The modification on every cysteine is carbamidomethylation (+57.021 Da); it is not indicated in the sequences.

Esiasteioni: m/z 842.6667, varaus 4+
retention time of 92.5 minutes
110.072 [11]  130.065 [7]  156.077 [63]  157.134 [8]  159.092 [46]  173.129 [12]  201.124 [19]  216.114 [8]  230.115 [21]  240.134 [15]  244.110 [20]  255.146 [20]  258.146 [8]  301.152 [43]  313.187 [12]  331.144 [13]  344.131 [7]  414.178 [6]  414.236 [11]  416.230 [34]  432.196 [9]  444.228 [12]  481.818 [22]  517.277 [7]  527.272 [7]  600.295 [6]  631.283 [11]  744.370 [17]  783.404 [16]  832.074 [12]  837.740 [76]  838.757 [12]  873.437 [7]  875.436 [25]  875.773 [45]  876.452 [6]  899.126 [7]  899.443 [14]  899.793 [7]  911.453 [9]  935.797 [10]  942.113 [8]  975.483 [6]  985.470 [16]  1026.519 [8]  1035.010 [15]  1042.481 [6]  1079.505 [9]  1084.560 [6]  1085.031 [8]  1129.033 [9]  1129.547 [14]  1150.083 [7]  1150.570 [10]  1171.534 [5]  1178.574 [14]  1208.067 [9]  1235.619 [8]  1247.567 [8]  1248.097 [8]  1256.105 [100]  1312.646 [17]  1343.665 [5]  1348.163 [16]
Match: ISGWTQALPDMVVSHLFGKEEMQSNVEVVH
Estimated probability: 0.99
Modifications: none; Molecular formula: C149H231N39O46S2; Error: +0.0 ppm; Organism: Homo sapiens; Measured neutral mass: 3366.638 Da; Residues the ladder does not order: I1-S2, T5-Q6, P9-D10, S14-H15, L16-E20, E21-M22, S24-V28
Peak assignments:
110.072 [11][imm. H]  130.065 [7][unknown]  156.077 [63][y1]  157.134 [8][unknown]  159.092 [46][imm. W]  173.129 [12][a2]  201.124 [19][b2]  216.114 [8][int(GW-CO)]  230.115 [21][int(TQ)]  240.134 [15][b3-H2O]  244.110 [20][int(GW)]  255.146 [20][y2]  258.146 [8][b3]  301.152 [43][int(TQA)]  313.187 [12][int(QAL)]  331.144 [13][unknown]  344.131 [7][int(PDM)]  414.178 [6][unknown]  414.236 [11][int(TQAL)]  416.230 [34][a4]  432.196 [9][unknown]  444.228 [12][b4]  481.818 [22][unknown]  517.277 [7][unknown]  527.272 [7][unknown]  600.295 [6][unknown]  631.283 [11][unknown]  744.370 [17][b7]  783.404 [16][y7]  832.074 [12][unknown]  837.740 [76][y22^3]  838.757 [12][unknown]  873.437 [7][y15^2]  875.436 [25][y23^3]  875.773 [45][y23^3 M+1]  876.452 [6][unknown]  899.126 [7][y24^3]  899.443 [14][unknown]  899.793 [7][unknown]  911.453 [9][y8]  935.797 [10][unknown]  942.113 [8][unknown]  975.483 [6][y26^3]  985.470 [16][y17^2]  1026.519 [8][unknown]  1035.010 [15][y18^2]  1042.481 [6][unknown]  1079.505 [9][unknown]  1084.560 [6][y19^2]  1085.031 [8][unknown]  1129.033 [9][unknown]  1129.547 [14][unknown]  1150.083 [7][y20^2]  1150.570 [10][unknown]  1171.534 [5][y10]  1178.574 [14][unknown]  1208.067 [9][unknown]  1235.619 [8][unknown]  1247.567 [8][unknown]  1248.097 [8][unknown]  1256.105 [100][y22^2]  1312.646 [17][y23^2]  1343.665 [5][unknown]  1348.163 [16][y24^2]

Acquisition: Source species: Homo sapiens. Fragmentation used: HCD.